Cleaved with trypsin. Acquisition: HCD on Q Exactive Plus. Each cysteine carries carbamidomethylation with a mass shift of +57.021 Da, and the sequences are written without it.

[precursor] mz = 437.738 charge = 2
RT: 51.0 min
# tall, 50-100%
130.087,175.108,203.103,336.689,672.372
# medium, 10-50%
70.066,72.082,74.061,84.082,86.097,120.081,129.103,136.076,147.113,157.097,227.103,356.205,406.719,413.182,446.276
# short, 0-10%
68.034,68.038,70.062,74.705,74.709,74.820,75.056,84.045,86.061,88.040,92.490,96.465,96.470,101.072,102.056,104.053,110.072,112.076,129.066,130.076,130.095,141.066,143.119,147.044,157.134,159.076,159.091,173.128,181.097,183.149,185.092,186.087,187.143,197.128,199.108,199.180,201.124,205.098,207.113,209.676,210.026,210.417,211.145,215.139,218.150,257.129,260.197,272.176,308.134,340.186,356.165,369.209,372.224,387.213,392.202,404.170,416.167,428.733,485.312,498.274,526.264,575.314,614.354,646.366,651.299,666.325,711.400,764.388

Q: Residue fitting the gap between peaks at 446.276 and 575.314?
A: Spacing 129.038 -> glutamate (E), residue mass 129.043.

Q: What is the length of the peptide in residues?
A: Residues: 7.

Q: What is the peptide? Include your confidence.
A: TTPEWIK - 0.99

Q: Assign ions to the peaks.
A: y1 147.113, y2 260.197, y3 446.276, y4 575.314, y5 672.372, y5^2+ 336.689, y6^2+ 387.213, b2 203.103, y1-H2O 129.103, y1-NH3 130.087, b2-H2O 185.092, a1 74.061, a2 175.108, parent-H2O^2+ 428.733, internal-TP-H2O 181.097, internal-TP 199.108, internal-PE 227.103, internal-PEW 413.182, internal-PEWI 526.264, imm P 70.066, imm E-H2O 84.045, imm K-NH3 84.082, imm L/I 86.097, imm E 102.056, imm W 159.091

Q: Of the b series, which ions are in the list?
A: b2.